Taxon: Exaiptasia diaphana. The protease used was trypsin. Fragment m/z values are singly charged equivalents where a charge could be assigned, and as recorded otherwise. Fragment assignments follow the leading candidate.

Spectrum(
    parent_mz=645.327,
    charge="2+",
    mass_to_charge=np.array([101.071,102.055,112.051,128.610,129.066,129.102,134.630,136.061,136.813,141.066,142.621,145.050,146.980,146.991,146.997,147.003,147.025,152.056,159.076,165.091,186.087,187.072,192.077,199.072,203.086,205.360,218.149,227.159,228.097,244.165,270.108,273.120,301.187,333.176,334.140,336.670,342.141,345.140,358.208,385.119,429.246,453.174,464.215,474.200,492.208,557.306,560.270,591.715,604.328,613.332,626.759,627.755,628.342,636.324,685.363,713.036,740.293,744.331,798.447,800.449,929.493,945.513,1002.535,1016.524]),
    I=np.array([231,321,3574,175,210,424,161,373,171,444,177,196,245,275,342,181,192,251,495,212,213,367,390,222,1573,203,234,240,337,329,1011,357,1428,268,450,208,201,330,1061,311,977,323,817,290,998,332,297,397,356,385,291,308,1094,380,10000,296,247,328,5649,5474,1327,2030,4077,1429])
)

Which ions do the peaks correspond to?
301.187 y3 +PGK | 358.208 y4 +G | 429.246 y5 +A | 557.306 y6 +Q | 628.342 y7 +A | 685.363 y8 +G | 798.447 y9 +I | 945.513 y10 +F | 1002.535 y11 +G | 159.076 b2 +AS | 345.140 b4 +EG | 492.208 b5 +F | 129.102 y1-18 | 141.066 b2-18 | 270.108 b3-18 | 474.200 b5-18 | 464.215 a5 | 636.324 prec-18^2 | 129.066 int(GA) | 187.072 int(EG) | 334.140 int(EGF) | 101.071 imm Q | 102.055 imm E

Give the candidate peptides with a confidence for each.
ASEGFIGAQAGPGK
Match probability: 99%
Next best: none found

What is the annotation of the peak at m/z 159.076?
Ion b2 is the peak at m/z 159.076: the first 2 residues (AS), charge 1+.